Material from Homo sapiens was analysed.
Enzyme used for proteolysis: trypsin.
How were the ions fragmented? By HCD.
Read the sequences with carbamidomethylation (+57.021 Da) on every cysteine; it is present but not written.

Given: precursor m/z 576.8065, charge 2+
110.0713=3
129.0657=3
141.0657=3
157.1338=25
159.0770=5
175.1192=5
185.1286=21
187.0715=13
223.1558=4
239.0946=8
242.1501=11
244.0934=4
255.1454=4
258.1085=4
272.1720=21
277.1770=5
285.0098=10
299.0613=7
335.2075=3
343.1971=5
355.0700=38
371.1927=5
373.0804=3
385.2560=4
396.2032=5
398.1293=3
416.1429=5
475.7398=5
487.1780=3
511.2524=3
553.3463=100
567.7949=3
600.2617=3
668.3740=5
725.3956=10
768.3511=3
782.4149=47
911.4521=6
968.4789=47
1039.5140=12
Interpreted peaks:
175.12	y1
272.17	y2
385.26	y3
553.35	y5
668.37	y6
725.40	y7
782.41	y8
911.45	y9
968.48	y10
1039.51	y11
185.13	b2
242.15	b3
371.19	b4
600.26	b7
768.35	b9
255.15	y2-NH3
475.74	y10-H2O++
511.25	y11-H2O++
157.13	a2
343.20	a4
567.79	p-H2O++
129.07	int. AG
159.08	int. GE-CO
187.07	int. GE
244.09	int. GEG
258.11	int. AGE
Putative peptide: LAGEGGDPALPR
Confidence: confident, 99%
Modified residues: none; Molecular formula: C49H81N15O17; Mass error: +4.3 ppm; Intensity explained: 79%; Source protein: Myocyte-specific enhancer factor 2B (MEF2B, Q02080); Position in protein: 116-127; Organism: Homo sapiens; Observed mass: 1151.598 Da; Order not shown by the fragments: P8-A9